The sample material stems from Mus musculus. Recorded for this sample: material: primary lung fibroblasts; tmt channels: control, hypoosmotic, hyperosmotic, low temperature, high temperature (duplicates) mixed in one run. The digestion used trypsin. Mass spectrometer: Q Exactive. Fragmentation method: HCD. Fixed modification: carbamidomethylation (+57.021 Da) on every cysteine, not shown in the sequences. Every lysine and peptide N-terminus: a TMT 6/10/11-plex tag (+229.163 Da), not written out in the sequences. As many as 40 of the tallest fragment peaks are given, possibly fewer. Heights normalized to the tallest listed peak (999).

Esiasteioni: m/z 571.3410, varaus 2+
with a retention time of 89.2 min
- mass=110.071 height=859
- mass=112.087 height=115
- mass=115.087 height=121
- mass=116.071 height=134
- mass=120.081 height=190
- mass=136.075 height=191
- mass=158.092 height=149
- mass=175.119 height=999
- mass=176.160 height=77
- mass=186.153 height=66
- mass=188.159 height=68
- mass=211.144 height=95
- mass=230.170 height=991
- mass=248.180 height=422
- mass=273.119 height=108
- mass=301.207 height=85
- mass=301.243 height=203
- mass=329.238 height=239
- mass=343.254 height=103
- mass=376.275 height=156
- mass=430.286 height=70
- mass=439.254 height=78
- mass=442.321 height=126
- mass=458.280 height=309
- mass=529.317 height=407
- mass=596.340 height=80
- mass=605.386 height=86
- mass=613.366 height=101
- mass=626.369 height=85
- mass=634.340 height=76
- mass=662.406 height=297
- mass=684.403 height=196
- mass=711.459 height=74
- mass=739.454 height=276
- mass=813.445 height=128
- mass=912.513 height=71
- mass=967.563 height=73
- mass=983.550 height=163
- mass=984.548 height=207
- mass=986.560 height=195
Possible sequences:
1. VEAPLLDR (confident, 99%)
Modifications: only the fixed ones | Formula: C48[13C]4H89N12[15N]O15 | Precursor mass error: -2.7 ppm | Measured neutral mass: 1140.667 Da
Fragment annotation:
- mass=110.071 height=859 label=unassigned
- mass=112.087 height=115 label=imm. R-NH3
- mass=115.087 height=121 label=unassigned
- mass=116.071 height=134 label=unassigned
- mass=120.081 height=190 label=unassigned
- mass=136.075 height=191 label=unassigned
- mass=158.092 height=149 label=y1-NH3
- mass=175.119 height=999 label=y1
- mass=176.160 height=77 label=unassigned
- mass=186.153 height=66 label=unassigned
- mass=188.159 height=68 label=unassigned
- mass=211.144 height=95 label=int. PL
- mass=230.170 height=991 label=whole tag
- mass=248.180 height=422 label=unassigned
- mass=273.119 height=108 label=y2-NH3
- mass=301.207 height=85 label=unassigned
- mass=301.243 height=203 label=a1
- mass=329.238 height=239 label=b1
- mass=343.254 height=103 label=unassigned
- mass=376.275 height=156 label=unassigned
- mass=430.286 height=70 label=a2
- mass=439.254 height=78 label=int. PLLD
- mass=442.321 height=126 label=unassigned
- mass=458.280 height=309 label=b2
- mass=529.317 height=407 label=b3
- mass=596.340 height=80 label=y5-NH3
- mass=605.386 height=86 label=unassigned
- mass=613.366 height=101 label=y5
- mass=626.369 height=85 label=b4
- mass=634.340 height=76 label=unassigned
- mass=662.406 height=297 label=unassigned
- mass=684.403 height=196 label=y6
- mass=711.459 height=74 label=a5
- mass=739.454 height=276 label=b5
- mass=813.445 height=128 label=y7
- mass=912.513 height=71 label=unassigned
- mass=967.563 height=73 label=b7
- mass=983.550 height=163 label=unassigned
- mass=984.548 height=207 label=unassigned
- mass=986.560 height=195 label=unassigned